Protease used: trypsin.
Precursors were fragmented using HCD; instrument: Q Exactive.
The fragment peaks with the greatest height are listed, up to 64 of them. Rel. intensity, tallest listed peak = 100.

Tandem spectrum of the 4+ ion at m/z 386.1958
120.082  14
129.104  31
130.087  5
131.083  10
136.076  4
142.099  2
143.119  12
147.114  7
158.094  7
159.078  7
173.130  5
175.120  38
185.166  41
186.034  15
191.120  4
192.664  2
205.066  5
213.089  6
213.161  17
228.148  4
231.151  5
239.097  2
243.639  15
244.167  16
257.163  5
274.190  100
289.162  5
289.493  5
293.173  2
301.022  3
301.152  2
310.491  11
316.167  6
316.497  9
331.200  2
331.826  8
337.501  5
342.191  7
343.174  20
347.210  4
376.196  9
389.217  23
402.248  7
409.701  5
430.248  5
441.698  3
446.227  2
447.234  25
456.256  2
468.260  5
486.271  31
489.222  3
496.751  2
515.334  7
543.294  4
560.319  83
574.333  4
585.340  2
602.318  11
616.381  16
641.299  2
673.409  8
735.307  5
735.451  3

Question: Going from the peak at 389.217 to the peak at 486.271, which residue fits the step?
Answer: gap=97.054; residue=proline (P); residue mass=97.053

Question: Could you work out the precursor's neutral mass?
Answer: The m/z less the proton mass (1.00728), all multiplied by 4, is 1540.754 Da.

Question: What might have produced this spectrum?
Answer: KFAM[Oxidation]KEM[Oxidation]GTPDVR (firm, 99%)

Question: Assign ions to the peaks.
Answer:
ion	m/z
y2	274.190
y1	175.120
y4	486.271
y3	389.217
y4^2+	243.639
F immonium	120.082
b6^2+	376.196
y1-NH3	158.094
y2-NH3	257.163
b4-CH4SO	430.248
y4-H2O	468.260
b3	347.210

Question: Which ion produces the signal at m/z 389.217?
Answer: Assignment for m/z 389.217: y3, i.e. the last 3 residues (DVR), charge 1+.

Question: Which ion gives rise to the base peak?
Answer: The signal at m/z 274.190 corresponds to y2, namely the last 2 residues (VR), charge 1+.

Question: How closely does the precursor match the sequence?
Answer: With a calculated m/z of 386.1917, the error comes to +10.6 ppm.